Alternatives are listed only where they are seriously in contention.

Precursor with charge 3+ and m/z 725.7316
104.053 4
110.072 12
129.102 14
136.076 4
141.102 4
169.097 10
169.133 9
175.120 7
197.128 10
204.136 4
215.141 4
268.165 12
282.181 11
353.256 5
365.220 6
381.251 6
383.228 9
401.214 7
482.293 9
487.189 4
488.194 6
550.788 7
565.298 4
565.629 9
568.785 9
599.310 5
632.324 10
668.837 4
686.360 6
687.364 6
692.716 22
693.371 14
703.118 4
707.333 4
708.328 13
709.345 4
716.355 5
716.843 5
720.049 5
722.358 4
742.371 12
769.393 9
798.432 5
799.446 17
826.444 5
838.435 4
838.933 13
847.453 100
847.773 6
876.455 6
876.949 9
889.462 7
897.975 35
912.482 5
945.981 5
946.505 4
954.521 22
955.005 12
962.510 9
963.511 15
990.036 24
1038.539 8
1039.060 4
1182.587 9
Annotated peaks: 175.120 y1, 742.371 y12^2+, 847.453 y14^2+, 897.975 y15^2+, 954.521 y16^2+, 990.036 y17^2+, 1038.539 y18^2+, 197.128 b2, 268.165 b3, 381.251 b4, 482.293 b5, 838.435 y14-H2O^2+, 838.933 y14-NH3^2+, 889.462 y15-NH3^2+, 169.133 a2, 353.256 a4, 720.049 precursor-NH3^3+, 141.102 int(PA-CO), 169.097 int(PA), 215.141 int(LT), 282.181 int(PAL), 383.228 int(PALT), 136.076 imm. Y
Putative IDs: {"VPALTPLGYPNQERNPRPR": "90%"}
Modifications: none
Calculated monoisotopic mass: 2174.1709 Da
Precursor mass error: +1.0 ppm
Explained intensity: 51%
Backbone bonds with an ion: 7 of 18
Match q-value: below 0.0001
Measured neutral mass: 2174.173 Da
Order not shown by the fragments: P6-L7, G8-P18

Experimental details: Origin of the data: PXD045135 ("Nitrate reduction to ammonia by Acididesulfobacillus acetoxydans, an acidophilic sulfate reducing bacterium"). Organism of origin: Acididesulfobacillus acetoxydans. Recorded for this sample: strain: DSM 29876; material: cells; medium: anoxic basal medium with glycerol and yeast extract; time: mid-exponential phase; treatment: nitrate as electron acceptor (20 mM nitrate). Protease for the digest: trypsin. Note that the data were acquired on Orbitrap Exploris 480 with HCD fragmentation.